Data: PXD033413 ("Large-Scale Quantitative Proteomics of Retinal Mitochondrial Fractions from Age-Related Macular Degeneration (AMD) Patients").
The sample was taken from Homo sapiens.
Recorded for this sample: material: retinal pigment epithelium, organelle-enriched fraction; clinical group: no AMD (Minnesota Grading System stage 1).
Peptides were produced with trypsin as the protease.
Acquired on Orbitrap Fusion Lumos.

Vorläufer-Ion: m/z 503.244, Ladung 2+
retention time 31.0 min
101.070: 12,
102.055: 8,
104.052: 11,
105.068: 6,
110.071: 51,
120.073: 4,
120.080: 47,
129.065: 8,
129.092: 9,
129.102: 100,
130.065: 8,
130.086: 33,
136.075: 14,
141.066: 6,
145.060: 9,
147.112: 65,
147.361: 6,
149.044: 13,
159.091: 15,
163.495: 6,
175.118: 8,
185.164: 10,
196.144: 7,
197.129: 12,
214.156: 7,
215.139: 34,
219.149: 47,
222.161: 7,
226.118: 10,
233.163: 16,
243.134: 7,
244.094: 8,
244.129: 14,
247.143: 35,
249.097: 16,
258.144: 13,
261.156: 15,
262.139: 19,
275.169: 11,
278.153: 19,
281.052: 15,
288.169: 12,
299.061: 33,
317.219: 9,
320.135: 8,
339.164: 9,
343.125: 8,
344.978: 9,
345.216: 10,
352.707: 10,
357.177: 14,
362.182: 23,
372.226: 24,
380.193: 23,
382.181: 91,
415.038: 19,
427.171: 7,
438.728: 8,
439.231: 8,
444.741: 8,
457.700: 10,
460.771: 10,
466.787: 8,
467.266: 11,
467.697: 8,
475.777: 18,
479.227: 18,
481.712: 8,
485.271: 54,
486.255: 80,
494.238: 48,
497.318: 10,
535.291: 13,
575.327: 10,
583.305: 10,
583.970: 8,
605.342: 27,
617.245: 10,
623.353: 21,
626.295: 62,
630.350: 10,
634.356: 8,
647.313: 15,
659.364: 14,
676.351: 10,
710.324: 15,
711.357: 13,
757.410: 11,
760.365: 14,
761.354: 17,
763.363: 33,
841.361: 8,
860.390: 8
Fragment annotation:
147.112 → y1
278.153 → y2
479.227 → y4
626.295 → y5
763.363 → y6
382.181 → y6 2+
438.728 → y7 2+
243.134 → b2
380.193 → b3
129.102 → y1-H2O
130.086 → y1-NH3
362.182 → b3-H2O
710.324 → b6-H2O
841.361 → b7-H2O
102.055 → a1
215.139 → a2
494.238 → p-H2O 2+
104.052 → immonium M
110.071 → immonium H
120.080 → immonium F
439.231 → y7 2+ M+1
Sequence: ELHFSNMK
ID confidence: 99%
Other possibilities: n/a
Monoisotopic mass: 1004.4750 Da | Matched intensity: 41% | Bonds covered: 6 of 7 | From protein: Pleckstrin homology-like domain family A member 1 (PHLDA1, Q8WV24) | Position in protein: 231-238 | Measured neutral mass: 1004.473 Da | Residues the ladder does not order: S5-N6